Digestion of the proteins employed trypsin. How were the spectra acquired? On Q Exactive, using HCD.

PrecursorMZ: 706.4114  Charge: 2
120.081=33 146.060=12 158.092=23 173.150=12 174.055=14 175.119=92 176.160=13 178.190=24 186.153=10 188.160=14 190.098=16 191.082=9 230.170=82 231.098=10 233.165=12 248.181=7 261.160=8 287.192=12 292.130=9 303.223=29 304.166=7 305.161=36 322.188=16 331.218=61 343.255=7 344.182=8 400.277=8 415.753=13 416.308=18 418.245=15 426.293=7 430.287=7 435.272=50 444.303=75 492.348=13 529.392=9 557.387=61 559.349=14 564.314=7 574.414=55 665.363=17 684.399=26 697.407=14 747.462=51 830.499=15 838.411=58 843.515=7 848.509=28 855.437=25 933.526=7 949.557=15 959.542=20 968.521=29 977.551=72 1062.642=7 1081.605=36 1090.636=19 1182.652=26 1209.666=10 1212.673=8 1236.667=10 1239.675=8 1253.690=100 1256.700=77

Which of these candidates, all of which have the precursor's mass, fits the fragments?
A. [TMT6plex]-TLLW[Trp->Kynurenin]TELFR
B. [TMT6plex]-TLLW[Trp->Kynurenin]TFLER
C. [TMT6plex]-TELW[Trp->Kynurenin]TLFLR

[TMT6plex]-TLLW[Trp->Kynurenin]TELFR, choice A.

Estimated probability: 90%
Fragment matches: 120.08 [Imm-F], 158.09 [y1-NH3], 175.12 [y1], 230.17 [whole tag], 231.10 [TE internal], 233.17 [LF-CO internal], 261.16 [LF internal], 292.13 [W[Trp->Kynurenin]T internal], 303.22 [a1], 304.17 [LW[Trp->Kynurenin] internal], 305.16 [y2-NH3], 322.19 [y2], 331.22 [b1], 344.18 [TEL internal], 416.31 [a2], 418.25 [y3-NH3], 426.29 [b2-H2O], 435.27 [y3], 444.30 [b2], 529.39 [a3], 557.39 [b3], 564.31 [y4], 665.36 [y5], 697.41 [parent-H2O++], 747.46 [b4], 830.50 [b5-H2O], 838.41 [y6-NH3], 848.51 [b5], 855.44 [y6], 949.56 [a6], 959.54 [b6-H2O], 968.52 [y7], 977.55 [b6], 1062.64 [a7], 1081.61 [y8], 1090.64 [b7]